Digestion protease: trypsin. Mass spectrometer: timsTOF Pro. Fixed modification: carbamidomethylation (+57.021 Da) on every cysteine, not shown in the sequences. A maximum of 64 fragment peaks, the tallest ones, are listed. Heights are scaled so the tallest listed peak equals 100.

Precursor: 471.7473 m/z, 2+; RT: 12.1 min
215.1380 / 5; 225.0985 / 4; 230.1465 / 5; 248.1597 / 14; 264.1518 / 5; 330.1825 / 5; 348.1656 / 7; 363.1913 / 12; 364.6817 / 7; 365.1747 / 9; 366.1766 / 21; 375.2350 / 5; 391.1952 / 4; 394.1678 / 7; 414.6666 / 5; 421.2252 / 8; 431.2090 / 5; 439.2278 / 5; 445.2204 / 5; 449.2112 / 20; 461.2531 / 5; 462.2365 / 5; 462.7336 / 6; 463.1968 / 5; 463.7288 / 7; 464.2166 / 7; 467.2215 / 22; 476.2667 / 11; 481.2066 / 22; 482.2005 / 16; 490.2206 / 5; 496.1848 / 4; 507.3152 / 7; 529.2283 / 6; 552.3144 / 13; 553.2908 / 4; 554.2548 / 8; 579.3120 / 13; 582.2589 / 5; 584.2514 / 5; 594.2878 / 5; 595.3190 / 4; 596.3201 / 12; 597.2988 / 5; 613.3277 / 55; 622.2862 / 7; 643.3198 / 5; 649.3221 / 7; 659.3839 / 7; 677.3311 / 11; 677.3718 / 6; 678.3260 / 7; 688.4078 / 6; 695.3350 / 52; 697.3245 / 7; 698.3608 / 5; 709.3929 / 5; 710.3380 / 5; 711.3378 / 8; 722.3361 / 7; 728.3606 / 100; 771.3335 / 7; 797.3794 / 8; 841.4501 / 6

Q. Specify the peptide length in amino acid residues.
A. Peptide length = 8 residues.

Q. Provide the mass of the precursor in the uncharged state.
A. Taking the proton mass 1.00728 off the m/z and then multiplying by 2 gives 941.480 Da.

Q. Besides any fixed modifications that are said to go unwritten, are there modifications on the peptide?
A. No modification to report.

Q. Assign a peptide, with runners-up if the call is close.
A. TLDHLDTK
Assignment confidence: 99%

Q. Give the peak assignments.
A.
m/z 248.1597: y2
m/z 363.1913: y3
m/z 476.2667: y4
m/z 613.3277: y5
m/z 728.3606: y6
m/z 364.6817: y6 2+
m/z 841.4501: y7
m/z 421.2252: y7 2+
m/z 215.1380: b2
m/z 467.2215: b4
m/z 695.3350: b6
m/z 348.1656: b6 2+
m/z 230.1465: y2-H2O
m/z 595.3190: y5-H2O
m/z 710.3380: y6-H2O
m/z 711.3378: y6-NH3
m/z 449.2112: b4-H2O
m/z 677.3311: b6-H2O
m/z 439.2278: a4
m/z 366.1766: internal LDH
m/z 481.2066: internal DHLD

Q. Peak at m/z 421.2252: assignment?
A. m/z 421.2252 is identified as y7 2+, representing the last 7 residues (LDHLDTK), charge 2+.

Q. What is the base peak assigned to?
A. That peak, m/z 728.3606, is y6: the last 6 residues (DHLDTK), charge 1+.

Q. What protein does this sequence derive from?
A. Membrane protein YfhO (Fjoh_2424, A5FH64), residues 670 to 677.

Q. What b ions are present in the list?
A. b2, b4 and b6.